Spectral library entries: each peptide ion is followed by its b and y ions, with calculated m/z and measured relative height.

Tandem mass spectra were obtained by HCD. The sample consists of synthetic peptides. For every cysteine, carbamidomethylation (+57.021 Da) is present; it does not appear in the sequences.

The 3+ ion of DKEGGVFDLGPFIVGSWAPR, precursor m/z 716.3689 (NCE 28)
  175.119=3 y1
  244.129=2 b2
  272.172=12 y2
  343.209=12 y3
  386.709=3 y7++
  529.288=11 y4
  558.272=5 b11++
  565.311=11 y10++
  586.283=8 b6
  593.822=2 y11++
  616.320=19 y5
  631.806=12 b12++
  673.342=100 y6
  688.348=10 b13++
  733.352=3 b7
  766.393=1 b15++
  772.410=62 y7
  848.378=9 b8
  885.494=17 y8
  961.463=8 b9
  1018.484=14 b10
  1032.562=5 y9
  1129.615=7 y10
  1186.637=4 y11
  1262.605=15 b12
  1375.689=6 b13

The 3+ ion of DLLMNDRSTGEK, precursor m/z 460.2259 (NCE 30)
  147.113=14 y1
  229.118=20 b2
  333.177=3 y3
  342.202=2 b3
  396.696=2 y7++
  434.225=2 y4
  453.717=13 y8++
  519.238=63 y9++
  575.780=100 y10++
  677.358=3 y6
  792.385=3 y7
  906.428=12 y8
  1037.468=4 y9

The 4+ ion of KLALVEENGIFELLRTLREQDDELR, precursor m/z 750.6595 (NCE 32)
  175.119=17 y1
  242.186=12 b2
  288.203=38 y2
  313.223=10 b3
  417.246=11 y3
  426.307=11 b4
  525.376=8 b5
  532.273=11 y4
  552.972=4 y13+++
  701.711=4 y17+++
  739.726=14 y18+++
  782.740=21 y19+++
  825.754=58 y20+++
  858.777=61 y21+++
  861.797=3 b22+++
  896.471=35 y22+++
  904.812=7 b23+++
  920.151=100 y23+++
  957.845=38 y24+++
  967.010=1 y15++
  1109.085=1 y18++

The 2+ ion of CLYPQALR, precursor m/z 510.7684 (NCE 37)
  175.119=15 y1
  274.122=33 b2
  288.203=2 y2
  292.679=11 y5++
  359.240=6 y3
  374.211=2 y6++
  437.185=8 b3
  487.299=8 y4
  584.352=100 y5
  747.415=58 y6
  860.499=7 y7

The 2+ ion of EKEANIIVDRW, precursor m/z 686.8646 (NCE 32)
  205.097=4 y1
  258.145=11 b2
  361.198=32 y2
  387.187=23 b3
  458.225=7 b4
  476.225=18 y3
  572.267=4 b5
  575.294=44 y4
  584.820=9 b10++
  622.343=21 y10++
  685.352=5 b6
  688.378=100 y5
  798.436=2 b7
  801.462=45 y6
  915.505=55 y7
  986.542=64 y8
  1115.584=79 y9

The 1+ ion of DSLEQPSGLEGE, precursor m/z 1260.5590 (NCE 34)
  148.060=2 y1
  203.066=4 b2
  205.082=1 y2
  316.150=9 b3
  334.124=6 y3
  445.193=19 b4
  447.209=3 y4
  504.230=4 y5
  573.251=8 b5
  591.262=5 y6
  670.304=15 b6
  688.315=100 y7
  757.336=2 b7
  814.358=3 b8
  927.442=3 b9

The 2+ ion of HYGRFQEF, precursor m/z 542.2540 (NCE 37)
  166.086=11 y1
  257.630=3 b4++
  301.130=23 b2
  395.193=8 b6++
  423.187=2 y3
  459.714=5 b7++
  514.252=2 b4
  661.320=4 b5
  726.357=2 y5
  783.378=61 y6
  789.379=4 b6
  918.422=2 b7
  946.442=100 y7

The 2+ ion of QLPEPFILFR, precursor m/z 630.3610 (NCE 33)
  175.119=4 y1
  242.150=13 b2
  322.187=5 y2
  339.203=1 b3
  396.742=23 y6++
  435.271=7 y3
  509.790=10 y8++
  548.355=6 y4
  695.424=5 y5
  792.477=63 y6
  921.519=6 y7
  1018.572=100 y8